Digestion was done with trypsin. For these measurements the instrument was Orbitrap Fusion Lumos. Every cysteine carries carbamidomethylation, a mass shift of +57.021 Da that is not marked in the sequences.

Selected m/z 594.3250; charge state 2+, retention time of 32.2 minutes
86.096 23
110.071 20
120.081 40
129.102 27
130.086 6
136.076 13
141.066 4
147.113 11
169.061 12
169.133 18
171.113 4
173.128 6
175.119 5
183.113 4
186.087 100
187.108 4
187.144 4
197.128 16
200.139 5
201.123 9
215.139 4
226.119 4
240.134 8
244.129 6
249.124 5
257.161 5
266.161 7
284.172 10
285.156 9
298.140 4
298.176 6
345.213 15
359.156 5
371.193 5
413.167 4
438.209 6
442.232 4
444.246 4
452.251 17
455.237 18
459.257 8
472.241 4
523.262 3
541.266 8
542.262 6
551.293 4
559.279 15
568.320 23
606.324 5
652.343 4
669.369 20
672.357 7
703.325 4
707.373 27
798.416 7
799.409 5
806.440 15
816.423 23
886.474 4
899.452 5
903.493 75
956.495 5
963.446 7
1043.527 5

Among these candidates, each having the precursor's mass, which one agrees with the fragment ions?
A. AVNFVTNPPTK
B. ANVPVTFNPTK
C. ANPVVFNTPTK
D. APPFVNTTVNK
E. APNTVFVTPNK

ANVPVTFNPTK, candidate B.

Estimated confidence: 99%
Identified fragments: imm F = 120.081, y1-H2O+ = 129.102, y1-NH3+ = 130.086, y1+ = 147.113, b2-NH3+ = 169.061, int VP-CO = 169.133, int VT-CO = 173.128, int VT-H2O = 183.113, b2+ = 186.087, int VP = 197.128, int VT = 201.123, int TF = 249.124, a3+ = 257.161, b3+ = 285.156, int PVT = 298.176, y3+ = 345.213, y4-NH3+ = 442.232, y8++ = 452.251, y4+ = 459.257, y5+ = 606.324, y6+ = 707.373, y7+ = 806.440, y8-NH3+ = 886.474, y8+ = 903.493